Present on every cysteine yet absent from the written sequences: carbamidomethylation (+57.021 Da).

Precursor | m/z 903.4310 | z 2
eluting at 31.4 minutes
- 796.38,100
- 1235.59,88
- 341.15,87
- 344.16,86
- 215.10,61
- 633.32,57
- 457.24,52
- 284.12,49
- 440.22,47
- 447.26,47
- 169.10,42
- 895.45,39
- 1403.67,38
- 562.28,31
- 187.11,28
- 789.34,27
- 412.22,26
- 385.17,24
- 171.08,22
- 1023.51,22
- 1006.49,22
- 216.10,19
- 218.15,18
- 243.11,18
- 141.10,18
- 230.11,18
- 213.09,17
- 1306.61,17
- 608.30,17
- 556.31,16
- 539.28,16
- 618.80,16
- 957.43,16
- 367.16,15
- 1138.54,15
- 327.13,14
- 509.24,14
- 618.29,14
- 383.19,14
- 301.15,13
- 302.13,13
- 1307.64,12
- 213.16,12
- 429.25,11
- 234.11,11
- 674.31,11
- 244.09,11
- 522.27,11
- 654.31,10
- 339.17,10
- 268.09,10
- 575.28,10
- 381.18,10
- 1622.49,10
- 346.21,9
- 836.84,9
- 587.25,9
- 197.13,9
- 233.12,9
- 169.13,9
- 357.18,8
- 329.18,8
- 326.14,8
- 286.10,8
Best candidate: VDSTPAPDQVYADTQAK
Probability correct: 0.99
Modifications: none | Chemical formula: C77H120N20O30 | Precursor error: -0.3 ppm | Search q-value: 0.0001 | Protein match: Uridylate kinase (MMYC01_205046, A0A175W2S5) | Protein positions: 309-325 | Protein's organism: Madurella mycetomatis | Observed mass: 1804.847 Da | Order taken from the database: V1-D2, P5-A6, A16-K17
Peak labels: internal PA-CO at 141.10 | internal PA at 169.10 | a2 at 187.11 | internal PD at 213.09 | b2 at 215.10 | internal DQ-CO at 216.10 | y2 at 218.15 | internal TQ at 230.11 | internal DQ at 244.09 | b3-H2O at 284.12 | internal TQA at 301.15 | b3 at 302.13 | y3-NH3 at 329.18 | internal PDQ at 341.15 | y3 at 346.21 | internal STPA at 357.18 | internal PAPD at 381.18 | b4-H2O at 385.17 | y4-H2O at 429.25 | internal PDQV at 440.22 | y4 at 447.26 | internal PAPDQ at 509.24 | y5 at 562.28 | y11++ at 618.29 | y11++ M+1 at 618.80 | y6 at 633.32 | internal PDQVYA at 674.31 | y7 at 796.38 | y8 at 895.45 | y9-NH3 at 1006.49 | y9 at 1023.51 | y10 at 1138.54 | y11 at 1235.59 | y13 at 1403.67

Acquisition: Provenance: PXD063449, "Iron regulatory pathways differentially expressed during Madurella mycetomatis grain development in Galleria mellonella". The sample material stems from Madurella mycetomatis. Recorded for this sample: strain: MM55; material: mycelia; treatment: iron limitation; time: 7 days; medium: iron-deplete yeast nitrogen base with glucose and glutamine, pH 6.5; extract: SDS lysate, FASP tryptic digest. Enzymatic digestion was performed using trypsin. Setup: Q Exactive, HCD.